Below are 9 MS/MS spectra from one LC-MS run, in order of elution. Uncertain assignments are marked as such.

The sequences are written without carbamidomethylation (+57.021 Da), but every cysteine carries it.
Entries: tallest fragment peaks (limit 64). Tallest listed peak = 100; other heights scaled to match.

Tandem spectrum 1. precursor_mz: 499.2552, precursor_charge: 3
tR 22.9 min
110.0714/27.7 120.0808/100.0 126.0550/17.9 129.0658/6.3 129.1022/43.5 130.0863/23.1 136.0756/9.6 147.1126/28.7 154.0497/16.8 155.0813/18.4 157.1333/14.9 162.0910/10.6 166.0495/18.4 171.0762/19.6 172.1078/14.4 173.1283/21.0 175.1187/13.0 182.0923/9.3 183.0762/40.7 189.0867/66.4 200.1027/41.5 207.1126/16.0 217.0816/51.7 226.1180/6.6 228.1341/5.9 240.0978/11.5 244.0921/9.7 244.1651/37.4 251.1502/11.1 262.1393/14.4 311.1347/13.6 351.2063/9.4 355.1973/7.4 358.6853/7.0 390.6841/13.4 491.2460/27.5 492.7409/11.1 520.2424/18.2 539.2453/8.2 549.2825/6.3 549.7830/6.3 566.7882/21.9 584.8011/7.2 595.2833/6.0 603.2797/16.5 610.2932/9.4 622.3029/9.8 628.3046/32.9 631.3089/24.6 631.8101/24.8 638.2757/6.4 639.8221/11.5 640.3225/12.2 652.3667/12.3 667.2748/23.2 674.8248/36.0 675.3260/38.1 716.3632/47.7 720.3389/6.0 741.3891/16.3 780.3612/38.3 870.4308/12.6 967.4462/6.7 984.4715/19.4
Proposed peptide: AQQALNELHTQDK (99%)
Annotation:
110.0714/27.7 [imm. H] 120.0808/100.0 [unassigned] 126.0550/17.9 [unassigned] 129.0658/6.3 [unassigned] 129.1022/43.5 [y1-H2O] 130.0863/23.1 [y1-NH3] 136.0756/9.6 [unassigned] 147.1126/28.7 [y1] 154.0497/16.8 [unassigned] 155.0813/18.4 [unassigned] 157.1333/14.9 [unassigned] 162.0910/10.6 [unassigned] 166.0495/18.4 [unassigned] 171.0762/19.6 [unassigned] 172.1078/14.4 [a2] 173.1283/21.0 [unassigned] 175.1187/13.0 [unassigned] 182.0923/9.3 [b2-H2O] 183.0762/40.7 [b2-NH3] 189.0867/66.4 [unassigned] 200.1027/41.5 [b2] 207.1126/16.0 [unassigned] 217.0816/51.7 [unassigned] 226.1180/6.6 [unassigned] 228.1341/5.9 [unassigned] 240.0978/11.5 [unassigned] 244.0921/9.7 [unassigned] 244.1651/37.4 [unassigned] 251.1502/11.1 [unassigned] 262.1393/14.4 [y2] 311.1347/13.6 [b3-NH3] 351.2063/9.4 [unassigned] 355.1973/7.4 [unassigned] 358.6853/7.0 [unassigned] 390.6841/13.4 [unassigned] 491.2460/27.5 [y4] 492.7409/11.1 [y8^2+] 520.2424/18.2 [unassigned] 539.2453/8.2 [unassigned] 549.2825/6.3 [y9^2+] 549.7830/6.3 [y9^2+ iso1] 566.7882/21.9 [unassigned] 584.8011/7.2 [y10^2+] 595.2833/6.0 [unassigned] 603.2797/16.5 [unassigned] 610.2932/9.4 [y5-H2O] 622.3029/9.8 [unassigned] 628.3046/32.9 [y5] 631.3089/24.6 [unassigned] 631.8101/24.8 [unassigned] 638.2757/6.4 [unassigned] 639.8221/11.5 [y11-H2O^2+] 640.3225/12.2 [y11-NH3^2+] 652.3667/12.3 [unassigned] 667.2748/23.2 [unassigned] 674.8248/36.0 [unassigned] 675.3260/38.1 [b12^2+] 716.3632/47.7 [unassigned] 720.3389/6.0 [unassigned] 741.3891/16.3 [y6] 780.3612/38.3 [unassigned] 870.4308/12.6 [y7] 967.4462/6.7 [y8-NH3] 984.4715/19.4 [y8]

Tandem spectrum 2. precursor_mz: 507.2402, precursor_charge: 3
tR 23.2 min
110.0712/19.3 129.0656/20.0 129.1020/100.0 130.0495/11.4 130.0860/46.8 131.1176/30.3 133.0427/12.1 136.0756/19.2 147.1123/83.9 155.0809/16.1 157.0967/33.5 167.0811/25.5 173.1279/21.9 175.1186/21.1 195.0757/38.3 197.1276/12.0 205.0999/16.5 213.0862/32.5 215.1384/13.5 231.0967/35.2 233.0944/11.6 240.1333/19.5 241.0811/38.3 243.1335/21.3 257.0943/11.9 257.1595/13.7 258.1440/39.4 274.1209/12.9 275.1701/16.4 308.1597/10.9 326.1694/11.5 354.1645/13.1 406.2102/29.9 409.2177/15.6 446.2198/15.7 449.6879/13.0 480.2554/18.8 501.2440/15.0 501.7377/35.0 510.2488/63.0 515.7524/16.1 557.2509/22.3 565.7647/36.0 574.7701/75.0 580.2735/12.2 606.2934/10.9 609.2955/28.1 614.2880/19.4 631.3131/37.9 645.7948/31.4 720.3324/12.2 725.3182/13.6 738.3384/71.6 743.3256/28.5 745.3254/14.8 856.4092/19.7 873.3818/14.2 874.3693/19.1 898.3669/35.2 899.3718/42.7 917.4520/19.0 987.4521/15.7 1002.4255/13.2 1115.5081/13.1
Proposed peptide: EELEQREAEMQK (99%)
Annotation:
110.0712/19.3 [unassigned] 129.0656/20.0 [unassigned] 129.1020/100.0 [y1-H2O] 130.0495/11.4 [unassigned] 130.0860/46.8 [y1-NH3] 131.1176/30.3 [unassigned] 133.0427/12.1 [unassigned] 136.0756/19.2 [unassigned] 147.1123/83.9 [y1] 155.0809/16.1 [unassigned] 157.0967/33.5 [unassigned] 167.0811/25.5 [unassigned] 173.1279/21.9 [unassigned] 175.1186/21.1 [unassigned] 195.0757/38.3 [unassigned] 197.1276/12.0 [unassigned] 205.0999/16.5 [unassigned] 213.0862/32.5 [unassigned] 215.1384/13.5 [unassigned] 231.0967/35.2 [a2] 233.0944/11.6 [unassigned] 240.1333/19.5 [unassigned] 241.0811/38.3 [b2-H2O] 243.1335/21.3 [unassigned] 257.0943/11.9 [unassigned] 257.1595/13.7 [y2-H2O] 258.1440/39.4 [y2-NH3] 274.1209/12.9 [unassigned] 275.1701/16.4 [y2] 308.1597/10.9 [unassigned] 326.1694/11.5 [unassigned] 354.1645/13.1 [b3-H2O] 406.2102/29.9 [y3] 409.2177/15.6 [unassigned] 446.2198/15.7 [y7^2+] 449.6879/13.0 [unassigned] 480.2554/18.8 [unassigned] 501.2440/15.0 [unassigned] 501.7377/35.0 [y8-NH3^2+] 510.2488/63.0 [y8^2+] 515.7524/16.1 [unassigned] 557.2509/22.3 [unassigned] 565.7647/36.0 [y9-H2O^2+] 574.7701/75.0 [y9^2+] 580.2735/12.2 [unassigned] 606.2934/10.9 [y5] 609.2955/28.1 [unassigned] 614.2880/19.4 [unassigned] 631.3131/37.9 [y10^2+] 645.7948/31.4 [unassigned] 720.3324/12.2 [unassigned] 725.3182/13.6 [unassigned] 738.3384/71.6 [unassigned] 743.3256/28.5 [unassigned] 745.3254/14.8 [unassigned] 856.4092/19.7 [unassigned] 873.3818/14.2 [unassigned] 874.3693/19.1 [unassigned] 898.3669/35.2 [unassigned] 899.3718/42.7 [unassigned] 917.4520/19.0 [unassigned] 987.4521/15.7 [unassigned] 1002.4255/13.2 [unassigned] 1115.5081/13.1 [unassigned]

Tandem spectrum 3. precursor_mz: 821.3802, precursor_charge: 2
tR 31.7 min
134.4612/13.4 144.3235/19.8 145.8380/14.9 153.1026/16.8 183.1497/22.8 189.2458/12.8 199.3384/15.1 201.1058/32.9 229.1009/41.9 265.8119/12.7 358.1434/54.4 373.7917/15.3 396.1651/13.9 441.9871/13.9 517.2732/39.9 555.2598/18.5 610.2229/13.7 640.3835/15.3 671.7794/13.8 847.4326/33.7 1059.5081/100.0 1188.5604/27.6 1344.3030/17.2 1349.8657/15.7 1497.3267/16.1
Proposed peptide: GPAPMEPDTTQPGTSR (90%)
Annotation:
134.4612/13.4 [unassigned] 144.3235/19.8 [unassigned] 145.8380/14.9 [unassigned] 153.1026/16.8 [unassigned] 183.1497/22.8 [unassigned] 189.2458/12.8 [unassigned] 199.3384/15.1 [unassigned] 201.1058/32.9 [unassigned] 229.1009/41.9 [unassigned] 265.8119/12.7 [unassigned] 358.1434/54.4 [internal PME] 373.7917/15.3 [unassigned] 396.1651/13.9 [unassigned] 441.9871/13.9 [unassigned] 517.2732/39.9 [y5] 555.2598/18.5 [unassigned] 610.2229/13.7 [unassigned] 640.3835/15.3 [unassigned] 671.7794/13.8 [unassigned] 847.4326/33.7 [y8] 1059.5081/100.0 [y10] 1188.5604/27.6 [y11] 1344.3030/17.2 [unassigned] 1349.8657/15.7 [unassigned] 1497.3267/16.1 [unassigned]

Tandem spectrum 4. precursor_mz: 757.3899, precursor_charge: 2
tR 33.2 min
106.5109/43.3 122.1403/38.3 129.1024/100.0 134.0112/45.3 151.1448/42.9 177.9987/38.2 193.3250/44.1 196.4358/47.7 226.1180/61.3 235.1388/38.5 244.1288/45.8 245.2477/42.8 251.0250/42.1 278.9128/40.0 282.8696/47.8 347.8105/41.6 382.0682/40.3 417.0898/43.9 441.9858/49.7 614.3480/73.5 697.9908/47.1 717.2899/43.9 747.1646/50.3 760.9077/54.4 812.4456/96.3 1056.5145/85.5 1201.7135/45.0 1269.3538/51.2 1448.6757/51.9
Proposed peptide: DKLTDEPTPAAEVK (90%)
Annotation:
106.5109/43.3 [unassigned] 122.1403/38.3 [unassigned] 129.1024/100.0 [y1-H2O] 134.0112/45.3 [unassigned] 151.1448/42.9 [unassigned] 177.9987/38.2 [unassigned] 193.3250/44.1 [unassigned] 196.4358/47.7 [unassigned] 226.1180/61.3 [b2-H2O] 235.1388/38.5 [unassigned] 244.1288/45.8 [b2] 245.2477/42.8 [unassigned] 251.0250/42.1 [unassigned] 278.9128/40.0 [unassigned] 282.8696/47.8 [unassigned] 347.8105/41.6 [unassigned] 382.0682/40.3 [unassigned] 417.0898/43.9 [unassigned] 441.9858/49.7 [unassigned] 614.3480/73.5 [y6] 697.9908/47.1 [unassigned] 717.2899/43.9 [unassigned] 747.1646/50.3 [unassigned] 760.9077/54.4 [unassigned] 812.4456/96.3 [y8] 1056.5145/85.5 [y10] 1201.7135/45.0 [unassigned] 1269.3538/51.2 [unassigned] 1448.6757/51.9 [unassigned]

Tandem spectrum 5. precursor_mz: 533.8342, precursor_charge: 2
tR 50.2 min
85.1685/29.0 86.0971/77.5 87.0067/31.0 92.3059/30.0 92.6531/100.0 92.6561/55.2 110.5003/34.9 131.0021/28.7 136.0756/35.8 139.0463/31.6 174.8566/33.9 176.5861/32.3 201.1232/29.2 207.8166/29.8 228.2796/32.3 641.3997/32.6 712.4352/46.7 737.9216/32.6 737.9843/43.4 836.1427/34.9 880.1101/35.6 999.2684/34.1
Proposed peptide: AAVIAPQGIVK (60%)
Annotation:
85.1685/29.0 [unassigned] 86.0971/77.5 [imm. L/I] 87.0067/31.0 [unassigned] 92.3059/30.0 [unassigned] 92.6531/100.0 [unassigned] 92.6561/55.2 [unassigned] 110.5003/34.9 [unassigned] 131.0021/28.7 [unassigned] 136.0756/35.8 [unassigned] 139.0463/31.6 [unassigned] 174.8566/33.9 [unassigned] 176.5861/32.3 [unassigned] 201.1232/29.2 [unassigned] 207.8166/29.8 [unassigned] 228.2796/32.3 [unassigned] 641.3997/32.6 [y6] 712.4352/46.7 [y7] 737.9216/32.6 [unassigned] 737.9843/43.4 [unassigned] 836.1427/34.9 [unassigned] 880.1101/35.6 [unassigned] 999.2684/34.1 [unassigned]

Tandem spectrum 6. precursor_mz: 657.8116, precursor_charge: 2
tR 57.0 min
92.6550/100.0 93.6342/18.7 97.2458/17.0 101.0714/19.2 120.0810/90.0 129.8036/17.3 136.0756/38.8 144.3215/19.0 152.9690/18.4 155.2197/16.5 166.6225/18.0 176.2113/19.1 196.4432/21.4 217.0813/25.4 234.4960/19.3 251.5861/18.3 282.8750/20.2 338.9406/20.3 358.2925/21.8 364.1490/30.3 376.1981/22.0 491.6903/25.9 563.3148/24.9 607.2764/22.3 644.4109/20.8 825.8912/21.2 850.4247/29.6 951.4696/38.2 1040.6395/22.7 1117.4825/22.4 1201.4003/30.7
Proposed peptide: DTFTDTAISSTR (90%)
Annotation:
92.6550/100.0 [unassigned] 93.6342/18.7 [unassigned] 97.2458/17.0 [unassigned] 101.0714/19.2 [unassigned] 120.0810/90.0 [imm. F] 129.8036/17.3 [unassigned] 136.0756/38.8 [unassigned] 144.3215/19.0 [unassigned] 152.9690/18.4 [unassigned] 155.2197/16.5 [unassigned] 166.6225/18.0 [unassigned] 176.2113/19.1 [unassigned] 196.4432/21.4 [unassigned] 217.0813/25.4 [b2] 234.4960/19.3 [unassigned] 251.5861/18.3 [unassigned] 282.8750/20.2 [unassigned] 338.9406/20.3 [unassigned] 358.2925/21.8 [unassigned] 364.1490/30.3 [b3] 376.1981/22.0 [unassigned] 491.6903/25.9 [unassigned] 563.3148/24.9 [y5] 607.2764/22.3 [unassigned] 644.4109/20.8 [unassigned] 825.8912/21.2 [unassigned] 850.4247/29.6 [y8] 951.4696/38.2 [y9] 1040.6395/22.7 [unassigned] 1117.4825/22.4 [unassigned] 1201.4003/30.7 [unassigned]

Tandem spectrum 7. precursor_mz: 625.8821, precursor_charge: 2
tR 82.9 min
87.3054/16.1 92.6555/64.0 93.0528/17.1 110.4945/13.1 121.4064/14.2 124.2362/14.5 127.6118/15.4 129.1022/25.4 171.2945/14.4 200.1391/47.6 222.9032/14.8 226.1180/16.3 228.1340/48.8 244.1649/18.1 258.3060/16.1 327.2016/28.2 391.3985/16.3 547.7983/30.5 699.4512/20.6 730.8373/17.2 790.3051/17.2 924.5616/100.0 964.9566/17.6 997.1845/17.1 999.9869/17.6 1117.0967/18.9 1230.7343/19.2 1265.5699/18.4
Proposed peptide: NLVPQQALVLR (90%)
Annotation:
87.3054/16.1 [unassigned] 92.6555/64.0 [unassigned] 93.0528/17.1 [unassigned] 110.4945/13.1 [unassigned] 121.4064/14.2 [unassigned] 124.2362/14.5 [unassigned] 127.6118/15.4 [unassigned] 129.1022/25.4 [unassigned] 171.2945/14.4 [unassigned] 200.1391/47.6 [a2] 222.9032/14.8 [unassigned] 226.1180/16.3 [unassigned] 228.1340/48.8 [b2] 244.1649/18.1 [unassigned] 258.3060/16.1 [unassigned] 327.2016/28.2 [b3] 391.3985/16.3 [unassigned] 547.7983/30.5 [unassigned] 699.4512/20.6 [y6] 730.8373/17.2 [unassigned] 790.3051/17.2 [unassigned] 924.5616/100.0 [y8] 964.9566/17.6 [unassigned] 997.1845/17.1 [unassigned] 999.9869/17.6 [unassigned] 1117.0967/18.9 [unassigned] 1230.7343/19.2 [unassigned] 1265.5699/18.4 [unassigned]

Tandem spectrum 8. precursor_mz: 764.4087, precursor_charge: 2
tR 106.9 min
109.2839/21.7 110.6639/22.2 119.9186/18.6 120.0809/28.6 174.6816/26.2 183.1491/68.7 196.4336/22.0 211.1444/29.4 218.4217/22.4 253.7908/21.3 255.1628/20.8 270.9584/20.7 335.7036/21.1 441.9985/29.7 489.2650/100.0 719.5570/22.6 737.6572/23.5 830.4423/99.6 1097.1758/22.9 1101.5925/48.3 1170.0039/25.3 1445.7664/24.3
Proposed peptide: TDPLTGLPMLPASSK (60%)
Annotation:
109.2839/21.7 [unassigned] 110.6639/22.2 [unassigned] 119.9186/18.6 [unassigned] 120.0809/28.6 [unassigned] 174.6816/26.2 [unassigned] 183.1491/68.7 [unassigned] 196.4336/22.0 [unassigned] 211.1444/29.4 [unassigned] 218.4217/22.4 [unassigned] 253.7908/21.3 [unassigned] 255.1628/20.8 [unassigned] 270.9584/20.7 [unassigned] 335.7036/21.1 [unassigned] 441.9985/29.7 [unassigned] 489.2650/100.0 [y5] 719.5570/22.6 [unassigned] 737.6572/23.5 [unassigned] 830.4423/99.6 [y8] 1097.1758/22.9 [unassigned] 1101.5925/48.3 [y11] 1170.0039/25.3 [unassigned] 1445.7664/24.3 [unassigned]

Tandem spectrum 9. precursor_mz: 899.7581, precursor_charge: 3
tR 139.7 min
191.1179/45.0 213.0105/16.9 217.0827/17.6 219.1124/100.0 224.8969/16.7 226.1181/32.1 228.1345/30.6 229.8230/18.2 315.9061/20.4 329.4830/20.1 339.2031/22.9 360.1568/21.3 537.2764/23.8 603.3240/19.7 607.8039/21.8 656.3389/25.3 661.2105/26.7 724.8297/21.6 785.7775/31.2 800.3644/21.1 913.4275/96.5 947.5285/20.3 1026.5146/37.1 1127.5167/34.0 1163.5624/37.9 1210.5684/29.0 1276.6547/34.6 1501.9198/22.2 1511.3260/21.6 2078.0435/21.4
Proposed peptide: AFVQM[+15.9949]CESNPQILHLPEMSFFR (60%)
Annotation:
191.1179/45.0 [a2] 213.0105/16.9 [unassigned] 217.0827/17.6 [unassigned] 219.1124/100.0 [b2] 224.8969/16.7 [unassigned] 226.1181/32.1 [unassigned] 228.1345/30.6 [unassigned] 229.8230/18.2 [unassigned] 315.9061/20.4 [unassigned] 329.4830/20.1 [unassigned] 339.2031/22.9 [internal PQI] 360.1568/21.3 [unassigned] 537.2764/23.8 [unassigned] 603.3240/19.7 [unassigned] 607.8039/21.8 [unassigned] 656.3389/25.3 [unassigned] 661.2105/26.7 [unassigned] 724.8297/21.6 [unassigned] 785.7775/31.2 [unassigned] 800.3644/21.1 [unassigned] 913.4275/96.5 [y7] 947.5285/20.3 [unassigned] 1026.5146/37.1 [y8] 1127.5167/34.0 [unassigned] 1163.5624/37.9 [y9] 1210.5684/29.0 [unassigned] 1276.6547/34.6 [y10] 1501.9198/22.2 [unassigned] 1511.3260/21.6 [unassigned] 2078.0435/21.4 [unassigned]

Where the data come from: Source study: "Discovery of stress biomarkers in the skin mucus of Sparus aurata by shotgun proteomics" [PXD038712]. The sample analysed here came from Sparus aurata. Recorded for this sample: material: skin mucus; treatment: hypoxia. The digesting enzyme was trypsin. Run on Q Exactive.